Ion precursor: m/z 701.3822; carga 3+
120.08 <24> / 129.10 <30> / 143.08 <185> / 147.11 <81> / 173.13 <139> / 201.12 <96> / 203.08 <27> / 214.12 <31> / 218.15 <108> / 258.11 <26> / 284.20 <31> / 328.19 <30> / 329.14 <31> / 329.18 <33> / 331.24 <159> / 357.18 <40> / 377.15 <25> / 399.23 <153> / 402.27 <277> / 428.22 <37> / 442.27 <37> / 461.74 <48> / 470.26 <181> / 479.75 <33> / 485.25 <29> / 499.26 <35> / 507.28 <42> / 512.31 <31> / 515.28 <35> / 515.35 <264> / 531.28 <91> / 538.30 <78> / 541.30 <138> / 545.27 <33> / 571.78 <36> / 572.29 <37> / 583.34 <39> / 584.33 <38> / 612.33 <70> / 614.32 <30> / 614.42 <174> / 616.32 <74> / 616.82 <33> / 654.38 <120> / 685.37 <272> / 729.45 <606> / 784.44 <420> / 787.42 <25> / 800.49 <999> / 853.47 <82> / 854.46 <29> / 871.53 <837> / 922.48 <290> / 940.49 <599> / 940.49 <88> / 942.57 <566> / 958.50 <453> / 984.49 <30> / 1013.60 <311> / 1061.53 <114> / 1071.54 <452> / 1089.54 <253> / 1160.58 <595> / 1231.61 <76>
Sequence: SLVTHFVSSMAAAADVLALAK
Est. probability: 0.60
Other candidates: SIVTHFVSSMAAAADVLALAK (confidence 0.35)
Annotated peaks for the leading candidate: imm F = 120.08, y1-H2O = 129.10, internal AA = 143.08, y1 = 147.11, a2 = 173.13, b2 = 201.12, internal MA = 203.08, internal AAA = 214.12, y2 = 218.15, internal AAD = 258.11, internal VLA = 284.20, internal DVL = 328.19, internal AAAD = 329.14, y3 = 331.24, internal AADV = 357.18, internal SSMA = 377.15, internal ADVL = 399.23, y4 = 402.27, b9 2+ = 479.75, internal VTHF = 485.25, y5 = 515.35, b5 = 538.30, b11-H2O 2+ = 571.78, y6 = 614.42, b6 = 685.37, y7 = 729.45, b7 = 784.44, y8 = 800.49, y9 = 871.53, b9-H2O = 940.49, y10 = 942.57, b9 = 958.50, y11 = 1013.60, b10-H2O = 1071.54, b10 = 1089.54, b11 = 1160.58, b12 = 1231.61

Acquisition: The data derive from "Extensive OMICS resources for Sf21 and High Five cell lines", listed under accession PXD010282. Species in the dataset: Spodoptera frugiperda and Trichoplusia ni. Sample conditions: strain: High Five; material: cells; extract: tryptic peptides, high pH reversed-phase prefractionated; method: MaxQuant Andromeda peak list, HCD FTMS. Enzyme: trypsin. The peak lists were processed by MaxQuant, which moves fragments of known charge to their 1+ m/z.